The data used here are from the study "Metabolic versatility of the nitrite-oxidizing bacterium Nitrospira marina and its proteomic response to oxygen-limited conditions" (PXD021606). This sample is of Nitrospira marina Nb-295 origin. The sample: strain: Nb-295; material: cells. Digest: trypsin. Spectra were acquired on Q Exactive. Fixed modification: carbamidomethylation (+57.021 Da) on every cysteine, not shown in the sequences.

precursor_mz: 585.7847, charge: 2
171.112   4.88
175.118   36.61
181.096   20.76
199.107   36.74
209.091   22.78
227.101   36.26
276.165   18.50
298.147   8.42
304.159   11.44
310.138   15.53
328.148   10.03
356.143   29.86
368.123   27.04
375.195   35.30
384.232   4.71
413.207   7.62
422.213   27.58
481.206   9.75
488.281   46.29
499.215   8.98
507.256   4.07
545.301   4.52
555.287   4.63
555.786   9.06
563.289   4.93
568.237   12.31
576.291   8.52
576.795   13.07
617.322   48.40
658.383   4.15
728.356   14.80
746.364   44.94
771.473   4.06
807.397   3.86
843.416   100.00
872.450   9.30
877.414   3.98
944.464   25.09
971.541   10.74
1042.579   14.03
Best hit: EPTPEEIAER (very high)
Chemical formula: C49H79N13O20 | Error: -1.4 ppm | Backbone bonds with an ion: 8 of 9 | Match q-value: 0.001 | Order taken from the database: E1-P2
Labelled peaks:
171.112   4.88 (none)
175.118   36.61 (y1)
181.096   20.76 (none)
199.107   36.74 (a2)
209.091   22.78 (b2-H2O)
227.101   36.26 (b2)
276.165   18.50 (none)
298.147   8.42 (none)
304.159   11.44 (y2)
310.138   15.53 (b3-H2O)
328.148   10.03 (b3)
356.143   29.86 (int. PEE)
368.123   27.04 (none)
375.195   35.30 (y3)
384.232   4.71 (none)
413.207   7.62 (y7-H2O 2+)
422.213   27.58 (y7 2+)
481.206   9.75 (none)
488.281   46.29 (y4)
499.215   8.98 (none)
507.256   4.07 (none)
545.301   4.52 (none)
555.287   4.63 (none)
555.786   9.06 (none)
563.289   4.93 (none)
568.237   12.31 (none)
576.291   8.52 (none)
576.795   13.07 (none)
617.322   48.40 (y5)
658.383   4.15 (none)
728.356   14.80 (y6-H2O)
746.364   44.94 (y6)
771.473   4.06 (none)
807.397   3.86 (none)
843.416   100.00 (y7)
872.450   9.30 (none)
877.414   3.98 (none)
944.464   25.09 (y8)
971.541   10.74 (none)
1042.579   14.03 (none)